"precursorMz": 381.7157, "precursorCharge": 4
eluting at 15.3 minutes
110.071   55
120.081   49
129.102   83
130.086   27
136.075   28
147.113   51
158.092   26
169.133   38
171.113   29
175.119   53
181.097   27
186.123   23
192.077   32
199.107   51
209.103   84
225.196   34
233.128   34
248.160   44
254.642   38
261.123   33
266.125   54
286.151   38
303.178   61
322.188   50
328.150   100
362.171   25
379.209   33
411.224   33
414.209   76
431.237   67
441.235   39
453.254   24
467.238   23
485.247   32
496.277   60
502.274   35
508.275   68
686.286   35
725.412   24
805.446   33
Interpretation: [+57.0215]-AHIAFKPTVAQQR (0.40); or AHIAFK[+57.0215]PTVAQQR (0.20); or AH[+57.0215]IAFKPTVAQQR (0.05)
The fragments leave the site open.
Annotated peaks for the leading candidate:
y1 +R: 175.119
y2 +Q: 303.178
y3 +Q: 431.237
y4 +A: 502.274
b2 +[+57.0215]-AH: 266.125
b3 +I: 379.209
b6 +AFK: 725.412
y1-NH3: 158.092
y2-NH3: 286.151
y3-NH3: 414.209
y4-NH3: 485.247
b8-H2O++: 453.254
int(HIA): 322.188
H immonium: 110.071
F immonium: 120.081

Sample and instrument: Enzymatic digestion was performed using trypsin. Instrument: Q Exactive.